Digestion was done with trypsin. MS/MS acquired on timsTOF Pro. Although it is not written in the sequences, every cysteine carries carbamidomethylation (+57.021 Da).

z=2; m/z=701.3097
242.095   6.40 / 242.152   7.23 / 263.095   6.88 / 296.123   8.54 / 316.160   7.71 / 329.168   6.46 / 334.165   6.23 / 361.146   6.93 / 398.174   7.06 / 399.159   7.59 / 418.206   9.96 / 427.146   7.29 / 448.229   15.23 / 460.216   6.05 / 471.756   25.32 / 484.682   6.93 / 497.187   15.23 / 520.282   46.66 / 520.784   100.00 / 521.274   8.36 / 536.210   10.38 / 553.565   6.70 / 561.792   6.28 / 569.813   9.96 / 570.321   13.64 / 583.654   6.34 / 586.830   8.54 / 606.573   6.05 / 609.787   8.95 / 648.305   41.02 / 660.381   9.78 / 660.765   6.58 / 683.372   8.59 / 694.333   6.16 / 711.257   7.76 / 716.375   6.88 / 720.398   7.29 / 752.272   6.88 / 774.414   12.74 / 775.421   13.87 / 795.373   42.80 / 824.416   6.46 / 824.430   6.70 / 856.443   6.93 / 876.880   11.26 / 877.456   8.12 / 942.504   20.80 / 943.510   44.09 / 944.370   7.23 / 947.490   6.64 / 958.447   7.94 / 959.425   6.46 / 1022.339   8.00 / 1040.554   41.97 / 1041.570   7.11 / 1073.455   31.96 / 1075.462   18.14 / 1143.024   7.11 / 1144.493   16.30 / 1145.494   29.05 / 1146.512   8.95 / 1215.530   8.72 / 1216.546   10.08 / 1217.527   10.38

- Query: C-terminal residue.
  R (arginine).

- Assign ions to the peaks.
  - 448.229: y3
- 648.305: y5
- 795.373: y6
- 958.447: y7
- 1073.455: y8
- 1144.493: y9
- 1215.530: y10

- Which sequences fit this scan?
  WAADYFEALCR, 99%

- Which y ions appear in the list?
  y3, y5, y6, y7, y8, y9 and y10.

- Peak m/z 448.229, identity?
  That's y3 at m/z 448.229, in other words the last 3 residues (LCR), charge 1+.

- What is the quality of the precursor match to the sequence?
  The error is -9.6 ppm, given a calculated m/z of 701.3164.